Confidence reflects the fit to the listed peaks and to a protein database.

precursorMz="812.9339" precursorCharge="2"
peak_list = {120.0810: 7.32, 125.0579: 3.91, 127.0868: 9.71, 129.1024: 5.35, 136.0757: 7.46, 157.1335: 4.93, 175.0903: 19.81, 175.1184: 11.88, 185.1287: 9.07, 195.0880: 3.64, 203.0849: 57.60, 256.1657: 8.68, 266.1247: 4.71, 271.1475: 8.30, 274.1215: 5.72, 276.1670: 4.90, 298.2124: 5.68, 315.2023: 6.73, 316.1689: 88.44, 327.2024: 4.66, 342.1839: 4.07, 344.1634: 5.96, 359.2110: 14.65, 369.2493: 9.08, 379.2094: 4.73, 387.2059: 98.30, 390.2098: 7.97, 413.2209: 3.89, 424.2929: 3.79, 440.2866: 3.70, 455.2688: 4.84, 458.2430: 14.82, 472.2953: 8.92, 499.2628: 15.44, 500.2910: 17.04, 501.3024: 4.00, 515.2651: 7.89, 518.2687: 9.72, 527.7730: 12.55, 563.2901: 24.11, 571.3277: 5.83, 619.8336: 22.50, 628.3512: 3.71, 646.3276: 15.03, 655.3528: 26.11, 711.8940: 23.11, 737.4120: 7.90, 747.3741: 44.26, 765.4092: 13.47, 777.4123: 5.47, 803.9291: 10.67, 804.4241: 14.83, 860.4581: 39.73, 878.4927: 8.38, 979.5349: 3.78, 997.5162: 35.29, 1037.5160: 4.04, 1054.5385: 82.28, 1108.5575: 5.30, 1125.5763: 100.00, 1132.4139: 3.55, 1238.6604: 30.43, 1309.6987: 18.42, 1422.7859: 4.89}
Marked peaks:
int LA-CO 157.13
a2 175.09
y1 175.12
int LA 185.13
int GH 195.09
b2 203.08
int AIA 256.17
int AGH 266.12
y2 276.17
int LAI 298.21
b3 316.17
a4 359.21
int LAIA 369.25
int IAGH 379.21
b4 387.21
y3 390.21
a5 472.30
y8^2+ 499.26
b5 500.29
y4 518.27
y9^2+ 527.77
y10^2+ 563.29
b6 571.33
y11^2+ 619.83
b7 628.35
y5 646.33
y12^2+ 655.35
y13^2+ 711.89
a8 737.41
y6 747.37
b8 765.41
y14^2+ 777.41
prec-H2O^2+ 803.93
prec-NH3^2+ 804.42
y7 860.46
b9 878.49
b10 979.53
y8 997.52
y9-NH3 1037.52
y9 1054.54
y10-NH3 1108.56
y10 1125.58
y11 1238.66
y12 1309.70
y13 1422.79
Putative peptide: AMLAIAGHLTQQNTR (0.99)
Modifications: none
Matched intensity: 89%
Cleavages seen: 14 of 14
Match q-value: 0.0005
Residues whose order the peaks leave open: none

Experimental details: This sample is of Ectocarpus siliculosus origin. The sample: strain: Ec32; material: histones from isolated nuclei; extract: acid-extracted histones, SDS-PAGE gel band, protease digest. The sample was digested using trypsin. The spectra come from Q Exactive HF-X, and fragmentation was by HCD.